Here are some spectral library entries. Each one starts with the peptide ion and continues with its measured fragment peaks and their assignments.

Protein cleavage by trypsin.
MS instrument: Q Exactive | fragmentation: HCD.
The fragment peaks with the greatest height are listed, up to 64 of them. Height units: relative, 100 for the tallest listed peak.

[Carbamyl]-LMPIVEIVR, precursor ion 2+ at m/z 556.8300
84.045 (5%) E-H2O immonium
84.081 (12%)
86.097 (64%) L/I immonium
88.040 (3%)
91.725 (2%)
91.986 (3%)
101.071 (2%)
102.055 (3%) E immonium
103.055 (1%)
104.053 (100%) M immonium
104.107 (1%)
110.072 (12%)
116.071 (1%)
120.081 (44%)
129.102 (94%) a1
130.065 (2%)
130.086 (4%)
136.076 (14%)
143.118 (4%)
147.113 (4%)
157.097 (88%) b1
158.093 (3%) y1-NH3
159.077 (2%)
159.091 (4%)
162.091 (2%)
169.134 (8%)
173.128 (6%)
175.119 (22%) y1
183.149 (79%) internal-PI-CO
184.073 (3%)
185.165 (2%) internal-IV-CO
187.071 (2%)
201.105 (2%)
201.123 (2%) internal-VE-CO
207.113 (3%)
211.144 (38%) internal-PI
213.160 (2%) internal-IV
215.139 (2%)
217.137 (6%)
219.149 (2%)
223.108 (4%)
226.118 (1%)
229.118 (4%) internal-VE
235.108 (2%)
257.161 (3%) y2-NH3
260.143 (2%) a2
262.140 (6%)
274.187 (3%) y2
288.137 (4%) b2
310.213 (6%) internal-PIV
316.164 (1%)
342.184 (2%) internal-MPI
342.203 (3%) internal-IVE
359.156 (2%)
387.271 (9%) y3
413.263 (31%) y7++
439.255 (8%) internal-PIVE
478.783 (1%) y8++
516.315 (12%) y4
578.258 (1%)
615.383 (38%) y5
728.465 (9%) y6
808.493 (2%) y7-NH3
825.519 (36%) y7
Confidence in the match: 90%